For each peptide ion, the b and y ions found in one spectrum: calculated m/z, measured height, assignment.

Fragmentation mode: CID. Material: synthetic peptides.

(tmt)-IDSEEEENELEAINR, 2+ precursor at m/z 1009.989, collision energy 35
289.162 | 10 [y2]
343.254 | 130 [b1]
402.246 | 40 [y3]
458.281 | 889 [b2]
473.283 | 460 [y4]
545.313 | 150 [b3]
602.326 | 120 [y5]
673.315 | 20 [y11 2+]
674.356 | 390 [b4]
715.410 | 420 [y6]
803.398 | 529 [b5]
844.452 | 120 [y7]
932.441 | 529 [b6]
958.495 | 470 [y8]
1061.484 | 500 [b7]
1087.538 | 390 [y9]
1175.526 | 230 [b8]
1216.580 | 410 [y10]
1304.569 | 500 [b9]
1345.623 | 380 [y11]
1417.653 | 200 [b10]
1474.666 | 120 [y12]
1546.696 | 430 [b11]
1561.698 | 999 [y13]
1617.733 | 170 [b12]
1676.725 | 400 [y14]
1730.817 | 110 [b13]
1844.860 | 140 [b14]

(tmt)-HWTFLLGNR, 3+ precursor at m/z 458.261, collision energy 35
175.119 | 50 [y1]
230.137 | 70 [y4 2+]
277.158 | 90 [b2 2+]
286.679 | 80 [y5 2+]
289.162 | 40 [y2]
327.682 | 549 [b3 2+]
346.183 | 819 [y3]
360.214 | 100 [y6 2+]
367.229 | 180 [b1]
401.216 | 999 [b4 2+]
410.737 | 30 [y7 2+]
503.777 | 50 [y8 2+]
514.300 | 290 [b6 2+]
542.811 | 30 [b7 2+]
553.308 | 70 [b2]
572.352 | 490 [y5]
654.356 | 160 [b3]
719.420 | 360 [y6]
801.424 | 170 [b4]
820.468 | 40 [y7]
914.509 | 60 [b5]

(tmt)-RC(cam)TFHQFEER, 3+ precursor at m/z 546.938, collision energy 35
175.119 | 100 [y1]
273.655 | 30 [b2 2+]
290.640 | 10 [y4 2+]
304.162 | 320 [y2]
324.178 | 10 [b3 2+]
386.271 | 20 [b1]
397.713 | 30 [b4 2+]
423.199 | 50 [y6 2+]
433.204 | 40 [y3]
466.242 | 210 [b5 2+]
496.733 | 40 [y7 2+]
530.271 | 250 [b6 2+]
580.273 | 100 [y4]
603.806 | 200 [b7 2+]
627.272 | 20 [y9 2+]
647.350 | 50 [b3]
668.327 | 999 [b8 2+]
708.331 | 100 [y5]
732.848 | 679 [b9 2+]
794.418 | 50 [b4]
845.390 | 60 [y6]
931.477 | 30 [b5]
992.458 | 10 [y7]

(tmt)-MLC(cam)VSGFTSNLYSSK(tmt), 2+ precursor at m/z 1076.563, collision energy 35
361.211 | 330 [b1]
376.276 | 220 [y1]
463.308 | 190 [y2]
474.295 | 380 [b2]
550.340 | 480 [y3]
634.325 | 779 [b3]
713.403 | 410 [y4]
733.394 | 450 [b4]
759.904 | 60 [y12 2+]
820.426 | 509 [b5]
826.487 | 200 [y5]
877.447 | 300 [b6]
940.530 | 250 [y6]
1024.516 | 529 [b7]
1027.562 | 490 [y7]
1125.563 | 270 [b8]
1128.610 | 539 [y8]
1212.595 | 80 [b9]
1275.678 | 170 [y9]
1326.638 | 210 [b10]
1332.700 | 629 [y10]
1419.732 | 999 [y11]
1439.722 | 240 [b11]
1518.800 | 340 [y12]
1602.786 | 290 [b12]
1678.831 | 330 [y13]
1689.818 | 70 [b13]
1776.850 | 90 [b14]
1791.915 | 140 [y14]

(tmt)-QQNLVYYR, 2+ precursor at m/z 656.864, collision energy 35
338.182 | 50 [y2]
357.203 | 50 [y5 2+]
358.229 | 172 [b1]
414.224 | 50 [y6 2+]
478.253 | 30 [y7 2+]
486.287 | 101 [b2]
501.246 | 192 [y3]
600.314 | 999 [y4]
713.398 | 353 [y5]
812.483 | 596 [b5]
827.441 | 81 [y6]
955.500 | 242 [y7]
975.546 | 363 [b6]
1138.609 | 202 [b7]

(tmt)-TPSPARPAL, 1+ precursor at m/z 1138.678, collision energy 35
331.218 | 60 [b1]
456.293 | 50 [y4]
515.303 | 280 [b3]
527.330 | 10 [y5]
612.355 | 10 [b4]
624.383 | 240 [y6]
683.393 | 190 [b5]
711.415 | 30 [y7]
808.468 | 490 [y8]
839.494 | 999 [b6]
936.546 | 50 [b7]
1007.584 | 440 [b8]

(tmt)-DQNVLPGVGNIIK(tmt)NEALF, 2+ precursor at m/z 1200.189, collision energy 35
345.197 | 30 [b1]
473.256 | 50 [b2]
587.299 | 290 [b3]
686.367 | 549 [b4]
799.451 | 859 [b5]
800.967 | 230 [y13 2+]
857.509 | 20 [y14 2+]
896.504 | 20 [b6]
904.046 | 170 [b13 2+]
907.043 | 10 [y15 2+]
950.551 | 140 [y6]
953.525 | 60 [b7]
961.067 | 140 [b14 2+]
1025.589 | 390 [b15 2+]
1028.094 | 10 [y17 2+]
1052.594 | 240 [b8]
1061.107 | 539 [b16 2+]
1063.635 | 100 [y7]
1109.615 | 100 [b9]
1117.649 | 420 [b17 2+]
1176.719 | 50 [y8]
1223.658 | 50 [b10]
1290.762 | 40 [y9]
1336.742 | 60 [b11]
1347.783 | 250 [y10]
1446.852 | 30 [y11]
1449.826 | 80 [b12]
1503.873 | 50 [y12]
1600.926 | 999 [y13]
1714.010 | 190 [y14]
1813.078 | 30 [y15]
1927.121 | 10 [y16]